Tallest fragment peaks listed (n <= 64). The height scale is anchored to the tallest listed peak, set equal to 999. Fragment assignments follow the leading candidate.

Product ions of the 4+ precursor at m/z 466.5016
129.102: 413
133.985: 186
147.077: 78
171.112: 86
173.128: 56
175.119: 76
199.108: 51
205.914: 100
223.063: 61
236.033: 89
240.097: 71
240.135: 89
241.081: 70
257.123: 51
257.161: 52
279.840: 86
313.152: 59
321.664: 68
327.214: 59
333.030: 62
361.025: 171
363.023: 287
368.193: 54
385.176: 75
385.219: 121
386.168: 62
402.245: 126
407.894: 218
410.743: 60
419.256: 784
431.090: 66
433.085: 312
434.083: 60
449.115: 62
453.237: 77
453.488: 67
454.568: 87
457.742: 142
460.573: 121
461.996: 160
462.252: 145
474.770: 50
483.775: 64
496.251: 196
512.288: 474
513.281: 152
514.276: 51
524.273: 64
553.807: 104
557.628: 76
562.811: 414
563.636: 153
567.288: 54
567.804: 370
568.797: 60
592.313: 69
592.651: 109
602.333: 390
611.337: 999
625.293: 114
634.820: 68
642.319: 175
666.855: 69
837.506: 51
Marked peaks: PT-CO internal at 171.112, y1 at 175.119, PT internal at 199.108, b2-NH3 at 240.135, QQ internal at 257.123, b2 at 257.161, y7+++ at 279.840, b5-NH3++ at 313.152, b5++ at 321.664, y5++ at 327.214, b3-NH3 at 368.193, b3 at 385.219, QQE internal at 386.168, y11+++ at 407.894, y7-NH3++ at 410.743, y7++ at 419.256, p-H2O++++ at 461.996, y8-H2O++ at 474.770, y8++ at 483.775, b4-NH3 at 496.251, y9++ at 512.288, b4 at 513.281, y10-H2O++ at 553.807, y10++ at 562.811, y11-H2O++ at 602.333, y11++ at 611.337, b5-NH3 at 625.293, b5 at 642.319, y12-H2O++ at 666.855, y7 at 837.506
Sequence: KQQQEPTGEPSPKRPR - 99%
Modifications: none | Molecular formula: C78H131N27O26 | Precursor error: +0.8 ppm | Share of listed intensity explained: 57% | Bonds covered: 10 of 15 | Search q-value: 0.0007 | Protein's organism: Homo sapiens | Precursor neutral mass: 1861.977 Da | Order not fixed by the main ion series: K1-Q2, P10-S11, P12-P15

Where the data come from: Species in the dataset: Homo sapiens and Mus musculus. Cleaved with trypsin. Instrument | Q Exactive.